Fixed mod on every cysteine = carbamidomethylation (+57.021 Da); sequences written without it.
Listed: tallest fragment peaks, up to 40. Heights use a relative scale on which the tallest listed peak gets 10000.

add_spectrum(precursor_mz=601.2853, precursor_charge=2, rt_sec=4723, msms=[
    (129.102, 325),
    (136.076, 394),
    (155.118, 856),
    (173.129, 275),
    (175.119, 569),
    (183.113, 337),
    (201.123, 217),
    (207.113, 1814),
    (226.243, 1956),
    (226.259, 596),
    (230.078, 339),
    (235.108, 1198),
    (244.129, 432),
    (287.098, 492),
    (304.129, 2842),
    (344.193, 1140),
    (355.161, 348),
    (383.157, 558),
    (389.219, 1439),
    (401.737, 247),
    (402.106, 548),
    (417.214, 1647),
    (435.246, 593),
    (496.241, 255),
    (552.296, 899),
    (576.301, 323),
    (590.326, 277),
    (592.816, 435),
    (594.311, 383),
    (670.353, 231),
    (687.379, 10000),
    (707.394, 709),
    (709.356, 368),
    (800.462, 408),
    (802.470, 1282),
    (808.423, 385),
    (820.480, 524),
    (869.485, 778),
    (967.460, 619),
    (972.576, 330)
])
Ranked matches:
1) SFS[Phospho]IPTSNLR (99%)
Chemical formula: C49H81N14O19P
Matched intensity: 63%
Backbone bonds with an ion: 5 of 9
Observed mass: 1200.556 Da
Identified fragments:
175.119 → y1
207.113 → a2
235.108 → b2
304.129 → b3-H3PO4
344.193 → y6(2+)
402.106 → b3
417.214 → b4-H3PO4
435.246 → y8-H3PO4(2+)
552.296 → prec-H3PO4(2+)
590.326 → y5
670.353 → y6-NH3
687.379 → y6
800.462 → y7
869.485 → y8-H3PO4
967.460 → y8

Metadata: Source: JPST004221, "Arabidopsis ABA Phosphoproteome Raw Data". This one is from Arabidopsis thaliana. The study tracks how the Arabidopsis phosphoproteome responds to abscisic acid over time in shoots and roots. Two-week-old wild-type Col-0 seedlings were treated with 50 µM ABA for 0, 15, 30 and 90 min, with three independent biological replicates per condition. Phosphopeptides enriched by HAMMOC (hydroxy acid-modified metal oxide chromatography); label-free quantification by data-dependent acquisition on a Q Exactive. Experimental condition: strain: Col-0; genotype: wild type; material: shoot; treatment: abscisic acid (ABA); dose: 50 µM; time: 90 min; extract: phosphopeptide enrichment (HAMMOC). Peptides were generated by digestion with trypsin. Fragmentation: HCD; instrument: Q Exactive.